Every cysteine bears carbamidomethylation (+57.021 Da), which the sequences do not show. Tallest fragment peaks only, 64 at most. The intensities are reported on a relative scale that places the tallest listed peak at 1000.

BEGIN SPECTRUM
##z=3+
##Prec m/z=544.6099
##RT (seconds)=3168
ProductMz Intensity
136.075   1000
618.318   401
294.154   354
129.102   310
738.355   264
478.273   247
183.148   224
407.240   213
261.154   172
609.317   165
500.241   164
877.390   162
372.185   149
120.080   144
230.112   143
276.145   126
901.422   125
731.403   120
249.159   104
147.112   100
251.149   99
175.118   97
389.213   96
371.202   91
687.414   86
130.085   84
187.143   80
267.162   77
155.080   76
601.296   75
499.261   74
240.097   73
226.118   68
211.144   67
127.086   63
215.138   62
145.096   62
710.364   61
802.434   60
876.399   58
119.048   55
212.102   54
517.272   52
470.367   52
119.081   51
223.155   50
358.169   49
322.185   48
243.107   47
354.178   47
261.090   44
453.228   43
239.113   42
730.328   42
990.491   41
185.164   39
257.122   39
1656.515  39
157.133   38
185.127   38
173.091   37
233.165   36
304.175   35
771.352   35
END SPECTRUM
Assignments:
147.112  y1 +K
261.154  y2 +N
389.213  y3 +Q
517.272  y4 +Q
618.318  y5 +T
731.403  y6 +L
294.154  b3 +GVH
407.240  b4 +L
478.273  b5 +A
609.317  b6 +M
738.355  b7 +E
901.422  b8 +Y
130.085  y1-NH3
371.202  y3-H2O
372.185  y3-NH3
499.261  y4-H2O
500.241  y4-NH3
601.296  y5-NH3
276.145  b3-H2O
129.102  a2
710.364  a7
157.133  int LA-CO
185.127  int LA
187.143  int LT-CO
212.102  int TQ-H2O
215.138  int LT
223.155  int HL-CO
230.112  int TQ
243.107  int QN
251.149  int HL
257.122  int QQ
261.090  int ME
322.185  int HLA
358.169  int TQQ
453.228  int HLAM
136.075  immonium Y
Match: GVHLAMEYLTQQNK [high]
PTMs: none
Chemical formula: C71H114N20O22S
Precursor error: -3.6 ppm
Explained intensity: 73%
Bonds covered: 11 of 13
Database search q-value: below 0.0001
Protein: Glutamate synthase [NADPH] small chain (gltD, A0A0K2GGQ9)
Residues: 255-268
Species: Nitrospira moscoviensis
Residues the ladder does not order: G1-H3

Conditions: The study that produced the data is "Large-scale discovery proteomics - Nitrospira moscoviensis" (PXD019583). Species sampled: Nitrospira moscoviensis. Experimental condition: run type: fraction series; strain: M-1; genome: NZ_CP011801.1; material: cells; medium: NOB mineral salts medium with nitrite; setting: membrane bioreactor, steady state; extract: soluble protein fraction, high pH reversed-phase fractionated; fraction: high pH fraction 6. The proteins were cleaved with trypsin. Data acquired on Q Exactive.